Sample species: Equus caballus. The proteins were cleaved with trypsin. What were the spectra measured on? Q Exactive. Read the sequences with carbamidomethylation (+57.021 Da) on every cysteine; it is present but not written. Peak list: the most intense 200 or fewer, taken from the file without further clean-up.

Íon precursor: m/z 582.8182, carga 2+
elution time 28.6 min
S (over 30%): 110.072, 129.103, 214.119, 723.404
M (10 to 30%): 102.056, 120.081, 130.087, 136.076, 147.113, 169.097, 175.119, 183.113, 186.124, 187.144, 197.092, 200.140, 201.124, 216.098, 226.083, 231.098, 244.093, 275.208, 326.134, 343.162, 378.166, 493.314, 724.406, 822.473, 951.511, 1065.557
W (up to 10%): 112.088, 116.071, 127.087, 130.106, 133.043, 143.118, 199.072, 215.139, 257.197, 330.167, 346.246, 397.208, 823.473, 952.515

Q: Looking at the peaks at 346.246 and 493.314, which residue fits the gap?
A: The difference is 147.068, which corresponds to phenylalanine (F), residue mass 147.068.

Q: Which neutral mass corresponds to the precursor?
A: 1163.622 Da = 2 × (m/z − 1.00728).

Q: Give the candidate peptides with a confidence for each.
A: VNEVTEFAKK
Confidence: 99%

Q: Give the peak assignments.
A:
102.056	imm E
120.081	imm F
129.103	y1-H2O
130.087	y1-NH3
130.106	y1-H2O isotope
147.113	y1
183.113	internal VT-H2O
186.124	a2
197.092	b2-NH3
200.140	internal AK
201.124	internal VT
214.119	b2
216.098	internal NE-CO
226.083	internal NE-H2O
231.098	internal TE
244.093	internal NE
257.197	y2-H2O
275.208	y2
326.134	b3-NH3
330.167	internal EVT
343.162	b3
346.246	y3
378.166	internal TEF
493.314	y4
723.404	y6
724.406	y6 isotope
822.473	y7
823.473	y7 isotope
951.511	y8
952.515	y8 isotope
1065.557	y9

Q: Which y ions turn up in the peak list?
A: y1, y2, y3, y4, y6, y7, y8 and y9.

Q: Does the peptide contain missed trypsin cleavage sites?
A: 1, located after K9.

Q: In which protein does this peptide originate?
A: Albumin (ALB, P35747), residues 67 to 76.